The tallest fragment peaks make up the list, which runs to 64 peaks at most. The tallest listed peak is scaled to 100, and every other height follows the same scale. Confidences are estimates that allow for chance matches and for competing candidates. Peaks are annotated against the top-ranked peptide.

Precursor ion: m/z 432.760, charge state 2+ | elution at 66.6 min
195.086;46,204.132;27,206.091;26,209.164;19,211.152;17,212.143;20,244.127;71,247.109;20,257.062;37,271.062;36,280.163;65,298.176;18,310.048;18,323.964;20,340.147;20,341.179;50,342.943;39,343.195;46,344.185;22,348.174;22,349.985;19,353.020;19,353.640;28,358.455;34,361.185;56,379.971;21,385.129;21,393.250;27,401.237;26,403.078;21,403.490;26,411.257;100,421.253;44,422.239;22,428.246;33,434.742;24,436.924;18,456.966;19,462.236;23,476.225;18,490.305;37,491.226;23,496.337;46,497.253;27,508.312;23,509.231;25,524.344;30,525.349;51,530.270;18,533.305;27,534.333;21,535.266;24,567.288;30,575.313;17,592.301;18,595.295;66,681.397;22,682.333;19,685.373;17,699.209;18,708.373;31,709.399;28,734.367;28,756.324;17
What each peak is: 244.127 -> y_2; 341.179 -> y_3; 411.257 -> b_4; 524.344 -> b_5; 393.250 -> b_4-H2O
Best hit: LPLSLPPQ
Match confidence: 0.30
Runners-up: other, probability 0.70
Precursor neutral mass: 863.505 Da

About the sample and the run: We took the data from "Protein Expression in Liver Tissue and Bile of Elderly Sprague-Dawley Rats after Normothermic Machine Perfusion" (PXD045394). The sample was taken from Rattus norvegicus. Liver tissue homogenized and lyophilized; bile after 6 h perfusion; FASP digestion and desalting; nanoHPLC (UltiMate 3000) coupled to ESI-QTOF Impact II; ProteinScape label-free quantification, emPAI for bile. Sample details: strain: Sprague-Dawley; material: liver tissue. Digest: trypsin. Instrument for these spectra: impact II.